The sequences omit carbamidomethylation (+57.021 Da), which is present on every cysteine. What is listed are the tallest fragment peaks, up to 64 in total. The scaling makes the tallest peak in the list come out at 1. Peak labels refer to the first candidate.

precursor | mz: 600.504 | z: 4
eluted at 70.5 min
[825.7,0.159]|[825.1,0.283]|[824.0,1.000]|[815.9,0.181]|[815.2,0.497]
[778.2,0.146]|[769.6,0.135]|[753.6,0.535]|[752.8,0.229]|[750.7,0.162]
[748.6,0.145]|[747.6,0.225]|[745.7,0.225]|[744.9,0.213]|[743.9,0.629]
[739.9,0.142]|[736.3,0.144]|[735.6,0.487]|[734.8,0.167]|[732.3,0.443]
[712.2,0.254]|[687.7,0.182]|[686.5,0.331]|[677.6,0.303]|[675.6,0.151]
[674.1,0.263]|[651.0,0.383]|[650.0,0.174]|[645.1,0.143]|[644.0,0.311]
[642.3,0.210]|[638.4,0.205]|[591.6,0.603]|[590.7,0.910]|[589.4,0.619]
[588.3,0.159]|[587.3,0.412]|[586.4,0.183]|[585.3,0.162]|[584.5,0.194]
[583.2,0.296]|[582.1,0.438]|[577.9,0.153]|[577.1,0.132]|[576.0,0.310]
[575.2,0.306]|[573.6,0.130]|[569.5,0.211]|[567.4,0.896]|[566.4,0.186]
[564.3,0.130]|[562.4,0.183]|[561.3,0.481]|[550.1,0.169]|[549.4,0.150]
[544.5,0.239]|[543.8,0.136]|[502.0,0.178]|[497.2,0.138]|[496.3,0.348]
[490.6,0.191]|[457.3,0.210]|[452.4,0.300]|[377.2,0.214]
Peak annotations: y4 452.4, y5 +D 567.4, y6 +W 753.6, b5 582.1, b11 2+ 651.0, b12 2+ +A 686.5, b13 2+ +D 743.9, b14 2+ +C 824.0
Sequence: QHMANEM[Oxidation]AHYAADCWDGELK[Label:13C(6)]
Posterior probability: 0.75
Could also be: QHM[Oxidation]ANEMAHYAADCWDGELK[Label:13C(6)] (0.15)
Too few site-determining ions to place the modification firmly.
Protein match: Glycine--tRNA ligase 1, mitochondrial (GRS1, P38088); Residues: 384-403; Organism: Saccharomyces cerevisiae; Neutral mass: 2397.987 Da

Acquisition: The material is from Saccharomyces cerevisiae. Recorded for this sample: material: mother cells; treatment: alpha-factor synchronization; time: one cell cycle after G1 release; fraction: fraction 6. Enzyme: trypsin. The instrument in this experiment was LTQ Orbitrap. Fragment m/z values are accurate only to about 0.5.